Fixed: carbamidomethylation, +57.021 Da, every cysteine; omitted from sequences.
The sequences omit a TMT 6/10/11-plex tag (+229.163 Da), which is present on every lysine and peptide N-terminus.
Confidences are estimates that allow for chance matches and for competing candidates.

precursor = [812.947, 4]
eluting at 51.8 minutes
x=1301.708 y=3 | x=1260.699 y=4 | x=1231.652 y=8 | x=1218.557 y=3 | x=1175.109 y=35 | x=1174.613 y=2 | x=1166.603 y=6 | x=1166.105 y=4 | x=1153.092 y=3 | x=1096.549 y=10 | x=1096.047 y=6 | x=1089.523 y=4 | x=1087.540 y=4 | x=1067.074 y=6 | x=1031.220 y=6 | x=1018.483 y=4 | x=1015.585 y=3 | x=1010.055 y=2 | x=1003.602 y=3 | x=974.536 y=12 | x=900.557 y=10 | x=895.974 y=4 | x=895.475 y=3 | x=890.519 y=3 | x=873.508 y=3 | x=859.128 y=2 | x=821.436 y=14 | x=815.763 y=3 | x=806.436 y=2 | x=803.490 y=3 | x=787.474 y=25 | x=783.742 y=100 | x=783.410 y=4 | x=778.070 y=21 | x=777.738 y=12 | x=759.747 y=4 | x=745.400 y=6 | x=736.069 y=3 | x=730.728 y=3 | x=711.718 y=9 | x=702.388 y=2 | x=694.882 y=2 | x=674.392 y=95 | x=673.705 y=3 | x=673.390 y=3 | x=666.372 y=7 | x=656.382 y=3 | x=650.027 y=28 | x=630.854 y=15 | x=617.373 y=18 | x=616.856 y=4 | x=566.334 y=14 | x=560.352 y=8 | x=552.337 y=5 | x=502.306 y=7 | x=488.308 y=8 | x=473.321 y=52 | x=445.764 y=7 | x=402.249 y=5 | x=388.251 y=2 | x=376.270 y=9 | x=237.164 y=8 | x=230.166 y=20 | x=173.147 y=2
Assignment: SKESLQEAGKSDANTDLIGGSPK
Estimated confidence: 0.99
Formula: C128[13C]16H242N32[15N]4O47
Calculated monoisotopic mass: 3247.8071 Da
Bond coverage: 19 of 22
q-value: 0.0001
Taxon: Mus musculus
Fragment annotation: 783.742: b16^3, 674.392: y5, 473.321: y2, 1175.109: b16^2, 650.027: b12^3, 787.474: y6, 230.166: whole tag, 617.373: y4, 630.854: b7^2, 821.436: b17^3, 566.334: b6^2, 974.536: b12^2, 900.557: y7, 376.270: y1, 711.718: b14^3, 237.164: y2^2, 560.352: y3, 1231.652: b17^2, 445.764: b4^2, 502.306: b5^2, 666.372: b8^2, 1166.603: b16-NH3^2, 745.400: b15^3, 1067.074: b14^2, 402.249: b3^2, 1260.699: b7, 1166.105: b16-H2O^2, 1015.585: y8, 1003.602: b5, 673.705: b13^3, 873.508: b10^2, 803.490: b3, 1301.708: y11, 656.382: y5-H2O, 890.519: b4, 1010.055: b13^2, 694.882: b9^2, 859.128: b18^3

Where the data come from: Source organism: Mus musculus. Sample conditions: run type: fraction series; material: striatum; mixed conditions: vehicle + L-dopa and sitagliptin + L-dopa; fraction: fraction 01. The proteins underwent trypsin digestion. For these measurements the instrument was Orbitrap Exploris 240 and fragmentation was done by HCD.